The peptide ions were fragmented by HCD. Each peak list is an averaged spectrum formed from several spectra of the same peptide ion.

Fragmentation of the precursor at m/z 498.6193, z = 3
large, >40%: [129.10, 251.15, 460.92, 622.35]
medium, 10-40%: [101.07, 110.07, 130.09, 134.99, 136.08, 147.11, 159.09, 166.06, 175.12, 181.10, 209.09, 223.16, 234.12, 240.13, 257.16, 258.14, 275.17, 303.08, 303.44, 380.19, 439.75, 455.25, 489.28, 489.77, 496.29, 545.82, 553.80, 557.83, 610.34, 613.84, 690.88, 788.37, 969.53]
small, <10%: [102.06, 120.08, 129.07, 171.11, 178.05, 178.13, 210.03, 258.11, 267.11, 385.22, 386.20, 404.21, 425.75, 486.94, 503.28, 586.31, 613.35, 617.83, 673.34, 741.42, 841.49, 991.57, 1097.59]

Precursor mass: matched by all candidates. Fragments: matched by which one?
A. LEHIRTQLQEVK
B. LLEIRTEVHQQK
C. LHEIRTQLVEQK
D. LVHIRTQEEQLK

Answer: C
Matched b and y ions per candidate: 8 for A, 4 for B, 14 for C and 5 for D.

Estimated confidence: 99%
Annotated peaks: imm. Q = 101.07; imm. E = 102.06; imm. H = 110.07; y1-H2O = 129.10; y1-NH3 = 130.09; y1 = 147.11; a2 = 223.16; b2 = 251.15; y2-H2O = 257.16; y2-NH3 = 258.14; int(HE) = 267.11; y2 = 275.17; b3 = 380.19; y3-H2O = 386.20; y3 = 404.21; b7 2+ = 439.75; y11 3+ = 460.92; b8 2+ = 496.29; y4 = 503.28; b9 2+ = 545.82; y9 2+ = 557.83; b10 2+ = 610.34; y10-H2O 2+ = 613.35; y10-NH3 2+ = 613.84; y10 2+ = 622.35; y11 2+ = 690.88; b8 = 991.57